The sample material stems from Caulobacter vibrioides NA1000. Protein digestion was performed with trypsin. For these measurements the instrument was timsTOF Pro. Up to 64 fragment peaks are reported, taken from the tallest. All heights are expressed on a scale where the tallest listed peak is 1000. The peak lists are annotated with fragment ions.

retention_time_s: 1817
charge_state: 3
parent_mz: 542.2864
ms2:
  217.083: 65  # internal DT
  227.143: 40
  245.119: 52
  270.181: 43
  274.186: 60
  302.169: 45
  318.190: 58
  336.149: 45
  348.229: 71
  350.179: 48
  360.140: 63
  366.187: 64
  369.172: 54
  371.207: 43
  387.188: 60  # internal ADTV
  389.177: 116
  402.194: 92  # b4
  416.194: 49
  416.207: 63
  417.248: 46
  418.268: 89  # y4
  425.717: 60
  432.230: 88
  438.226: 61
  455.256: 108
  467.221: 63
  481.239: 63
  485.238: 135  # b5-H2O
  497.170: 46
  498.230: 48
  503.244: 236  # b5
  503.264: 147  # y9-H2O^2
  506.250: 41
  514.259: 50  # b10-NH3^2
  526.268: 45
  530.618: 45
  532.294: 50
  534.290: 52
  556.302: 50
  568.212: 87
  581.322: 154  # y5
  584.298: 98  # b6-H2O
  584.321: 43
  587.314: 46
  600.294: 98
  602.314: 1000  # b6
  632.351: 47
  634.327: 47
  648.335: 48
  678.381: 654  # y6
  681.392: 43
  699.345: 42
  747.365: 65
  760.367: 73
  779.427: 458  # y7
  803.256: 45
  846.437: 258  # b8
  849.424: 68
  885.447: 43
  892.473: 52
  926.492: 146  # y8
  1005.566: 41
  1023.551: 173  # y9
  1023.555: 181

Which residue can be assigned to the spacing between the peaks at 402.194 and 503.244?
Peak-to-peak difference 101.050; matches threonine (T), residue mass 101.048.

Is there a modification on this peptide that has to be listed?
No.

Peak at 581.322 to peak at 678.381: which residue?
The observed gap, 97.059, agrees with the residue mass of proline (P), 97.053.

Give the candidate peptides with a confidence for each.
SKADTVPFTPYATVK
Assignment confidence: 0.99
Competing matches: -

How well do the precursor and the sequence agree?
The m/z should be 542.2909 in theory, so the error is -8.3 ppm.